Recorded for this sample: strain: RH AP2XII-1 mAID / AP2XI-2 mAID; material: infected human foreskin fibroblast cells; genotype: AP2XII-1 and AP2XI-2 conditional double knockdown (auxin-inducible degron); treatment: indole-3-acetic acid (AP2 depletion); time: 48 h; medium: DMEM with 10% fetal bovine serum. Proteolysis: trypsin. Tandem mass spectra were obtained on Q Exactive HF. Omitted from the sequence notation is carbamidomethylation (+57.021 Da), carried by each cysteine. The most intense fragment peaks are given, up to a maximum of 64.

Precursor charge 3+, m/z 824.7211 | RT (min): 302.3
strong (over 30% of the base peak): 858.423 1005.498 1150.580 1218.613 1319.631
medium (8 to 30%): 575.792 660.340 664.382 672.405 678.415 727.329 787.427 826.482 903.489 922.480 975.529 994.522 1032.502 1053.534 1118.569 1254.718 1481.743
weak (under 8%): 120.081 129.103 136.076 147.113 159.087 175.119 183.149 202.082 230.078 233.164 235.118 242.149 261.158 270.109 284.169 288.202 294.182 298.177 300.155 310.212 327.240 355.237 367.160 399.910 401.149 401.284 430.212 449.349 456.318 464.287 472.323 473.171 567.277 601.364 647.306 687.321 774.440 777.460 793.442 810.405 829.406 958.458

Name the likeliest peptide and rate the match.
NDDDSPLPHMSLPMEDLTGIFK
P(correct): 99%

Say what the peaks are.
| m/z | ion |
|---|---|
| 1150.580 | y10 |
| 858.423 | y15++ |
| 1053.534 | y9 |
| 922.480 | y8 |
| 1481.743 | y13 |
| 575.792 | y10++ |
| 678.415 | y6 |
| 793.442 | y7 |
| 567.277 | y10-NH3++ |
| 120.081 | imm F |
| 473.171 | internal PMED |
| 464.287 | y4 |
| 294.182 | y2 |
| 298.177 | internal SPL |
| 230.078 | b2 |
| 129.103 | y1-H2O |
| 147.113 | y1 |
| 202.082 | a2 |

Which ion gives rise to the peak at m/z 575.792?
m/z 575.792 is assigned as y10++, that is, the last 10 residues (PMEDLTGIFK), charge 2+.